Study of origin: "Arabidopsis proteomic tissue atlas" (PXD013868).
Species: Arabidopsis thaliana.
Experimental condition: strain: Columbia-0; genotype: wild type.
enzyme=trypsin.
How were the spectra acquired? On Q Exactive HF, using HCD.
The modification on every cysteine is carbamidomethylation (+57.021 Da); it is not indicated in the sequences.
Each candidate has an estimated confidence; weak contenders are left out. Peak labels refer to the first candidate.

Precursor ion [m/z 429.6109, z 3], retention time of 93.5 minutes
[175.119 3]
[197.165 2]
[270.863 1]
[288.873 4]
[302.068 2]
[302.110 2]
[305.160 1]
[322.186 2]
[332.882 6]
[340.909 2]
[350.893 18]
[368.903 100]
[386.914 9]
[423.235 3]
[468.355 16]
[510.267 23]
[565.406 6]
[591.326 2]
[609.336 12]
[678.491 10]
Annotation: y1 175.119, y2-NH3 305.160, y2 322.186, y10 3+ 386.914, y3 423.235, b4 468.355, y4 510.267, b5 565.406, y5-H2O 591.326, y5 609.336, b6 678.491
Candidate: KLLLPLVSTFR
How sure: 99%
Theoretical neutral mass: 1285.8122 Da
Precursor mass error: -1.0 ppm
Matched intensity: 39%
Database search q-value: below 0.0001
Order not shown by the fragments: none